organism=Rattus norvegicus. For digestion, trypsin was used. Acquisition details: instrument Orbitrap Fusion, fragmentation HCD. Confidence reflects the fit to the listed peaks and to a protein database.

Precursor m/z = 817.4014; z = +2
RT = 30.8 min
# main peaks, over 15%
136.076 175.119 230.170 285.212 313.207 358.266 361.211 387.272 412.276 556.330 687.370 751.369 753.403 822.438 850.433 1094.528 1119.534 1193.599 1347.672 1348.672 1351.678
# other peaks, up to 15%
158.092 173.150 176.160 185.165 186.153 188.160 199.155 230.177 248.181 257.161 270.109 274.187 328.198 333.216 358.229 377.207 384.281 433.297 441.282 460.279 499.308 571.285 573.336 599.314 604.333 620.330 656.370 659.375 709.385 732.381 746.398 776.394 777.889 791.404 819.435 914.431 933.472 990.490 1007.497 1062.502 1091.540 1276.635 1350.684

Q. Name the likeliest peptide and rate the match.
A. (tmt)-MVSGM(ox)YM(ox)GELVR
Reliability: confident
Alternative assignments: nothing close

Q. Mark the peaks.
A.
mz,ion
230.170,whole tag
175.119,y1
687.370,b5-CH4SO
387.272,y3
136.076,Imm-Y
850.433,b6-CH4SO
751.369,b5
361.211,b1
573.336,y5
257.161,y2-NH3
158.092,y1-NH3
333.216,a1
274.187,y2
604.333,b4
656.370,y6-CH4SO
819.435,y7-CH4SO
914.431,b6
460.279,b2

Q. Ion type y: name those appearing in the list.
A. y1, y2, y3 and y5.

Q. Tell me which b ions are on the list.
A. b1, b2, b4, b5 and b6.

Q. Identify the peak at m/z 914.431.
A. m/z 914.431 = b6; the first 6 residues (MVSGMY), charge 1+.

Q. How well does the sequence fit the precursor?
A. The m/z calculates to 817.4011, so the error is +0.4 ppm.